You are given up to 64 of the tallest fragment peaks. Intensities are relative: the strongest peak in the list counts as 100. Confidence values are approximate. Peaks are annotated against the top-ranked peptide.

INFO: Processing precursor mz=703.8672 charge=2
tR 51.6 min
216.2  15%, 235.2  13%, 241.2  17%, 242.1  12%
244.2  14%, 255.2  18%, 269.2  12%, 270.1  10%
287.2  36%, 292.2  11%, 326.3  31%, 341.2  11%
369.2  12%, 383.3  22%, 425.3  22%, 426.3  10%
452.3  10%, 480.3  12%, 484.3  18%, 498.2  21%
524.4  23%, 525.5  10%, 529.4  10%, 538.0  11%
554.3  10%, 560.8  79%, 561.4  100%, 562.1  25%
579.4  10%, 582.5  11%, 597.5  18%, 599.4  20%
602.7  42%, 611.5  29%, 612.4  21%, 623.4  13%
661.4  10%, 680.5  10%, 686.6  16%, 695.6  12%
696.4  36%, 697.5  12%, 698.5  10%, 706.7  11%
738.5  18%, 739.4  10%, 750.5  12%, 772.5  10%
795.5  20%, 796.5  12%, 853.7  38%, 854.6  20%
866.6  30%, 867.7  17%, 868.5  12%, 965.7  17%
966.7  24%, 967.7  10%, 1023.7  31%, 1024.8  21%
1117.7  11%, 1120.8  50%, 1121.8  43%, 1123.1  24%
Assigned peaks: 255.2 (y2+ +VH) | 326.3 (y3+ +A) | 425.3 (y4+ +V) | 524.4 (y5+ +V) | 623.4 (y6+ +V) | 738.5 (y7+ +D) | 853.7 (y8+ +D) | 966.7 (y9+ +I) | 1023.7 (y10+ +G) | 1120.8 (y11+ +P) | 560.8 (y11++) | 611.5 (y12++ +T) | 287.2 (b3+ +ANT) | 554.3 (b6+ +PGI) | 269.2 (b3-H2O+) | 525.5 (y5+ iso1) | 739.4 (y7+ iso1) | 854.6 (y8+ iso1) | 967.7 (y9+ iso1) | 1024.8 (y10+ iso1) | 1121.8 (y11+ iso1)
Leading candidate: ANTPGIDDVVVAVH
Est. probability: 0.99
Alternatives: none
PTMs: none
Formula: C61H99N17O21
Cleavages seen: 11 of 13
Observed mass: 1405.720 Da
Cleavage: one end was not made by the enzyme
Residues whose order the peaks leave open: A1-N2, V13-H14

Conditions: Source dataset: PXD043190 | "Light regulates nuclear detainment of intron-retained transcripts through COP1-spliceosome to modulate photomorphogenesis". The sample was obtained from Arabidopsis thaliana. Recorded for this sample: genotype: DCS4 overexpression (Flag tag); treatment: immunoprecipitation bait DCS4 (Flag tag). Protein digestion was performed with trypsin. Acquisition: HCD on Orbitrap Fusion. Low-resolution MS/MS; allow 0.5 m/z on fragment masses.